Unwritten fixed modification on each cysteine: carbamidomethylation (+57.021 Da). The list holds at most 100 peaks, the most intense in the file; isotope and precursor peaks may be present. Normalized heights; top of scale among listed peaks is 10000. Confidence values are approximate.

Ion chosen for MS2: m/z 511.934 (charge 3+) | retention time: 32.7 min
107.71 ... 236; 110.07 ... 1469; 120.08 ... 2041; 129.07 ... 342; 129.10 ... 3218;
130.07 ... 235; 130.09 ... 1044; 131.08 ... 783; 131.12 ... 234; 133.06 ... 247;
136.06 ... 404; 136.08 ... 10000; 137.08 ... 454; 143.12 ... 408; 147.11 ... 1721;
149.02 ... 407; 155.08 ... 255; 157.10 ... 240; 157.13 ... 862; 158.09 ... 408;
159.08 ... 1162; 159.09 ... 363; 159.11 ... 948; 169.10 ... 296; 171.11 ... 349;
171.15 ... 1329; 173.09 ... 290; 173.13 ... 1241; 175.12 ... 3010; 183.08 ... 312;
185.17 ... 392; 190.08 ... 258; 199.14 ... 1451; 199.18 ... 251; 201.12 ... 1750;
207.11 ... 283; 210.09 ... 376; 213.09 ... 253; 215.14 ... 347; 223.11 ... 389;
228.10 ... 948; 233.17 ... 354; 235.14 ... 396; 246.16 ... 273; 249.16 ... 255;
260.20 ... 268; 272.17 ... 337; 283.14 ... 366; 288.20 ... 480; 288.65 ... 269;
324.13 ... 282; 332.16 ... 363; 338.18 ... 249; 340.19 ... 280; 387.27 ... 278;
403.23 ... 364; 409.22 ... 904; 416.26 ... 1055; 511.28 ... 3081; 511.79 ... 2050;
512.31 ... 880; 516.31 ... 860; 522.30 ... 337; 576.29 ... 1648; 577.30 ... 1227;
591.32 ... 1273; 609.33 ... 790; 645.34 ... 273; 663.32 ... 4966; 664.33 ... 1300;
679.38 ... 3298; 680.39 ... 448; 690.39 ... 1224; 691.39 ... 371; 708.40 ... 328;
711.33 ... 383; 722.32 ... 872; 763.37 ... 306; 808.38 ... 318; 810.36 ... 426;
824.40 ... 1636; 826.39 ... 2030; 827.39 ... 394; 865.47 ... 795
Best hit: ISHALSVYSCQIR
Confidence in the match: 50%
Other possibilities: ISHALSVYSCQLR, 50%
Leucine and isoleucine cannot be told apart here.
Neutral mass: 1532.780 Da
Fragment assignments (top candidate):
y1	175.12
y2	288.20
y3	416.26
y4	576.29
y4^2	288.65
y5	663.32
y5^2	332.16
y6	826.39
b2	201.12
b3	338.18
b4	409.22
b5	522.30
b6	609.33
b7	708.40
y1-17	158.09
y6-18	808.38
b6-18	591.32
b7-18	690.39
a2	173.13
imm. H	110.07
imm. Y	136.08
imm. Y M+1	137.08
y5 M+1	664.33
b7-18 M+1	691.39
y6 M+1	827.39

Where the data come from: Recorded for this sample: organism: Frankia alni; strain: ACN14a. Proteolysis: trypsin. MS used: Q Exactive HF.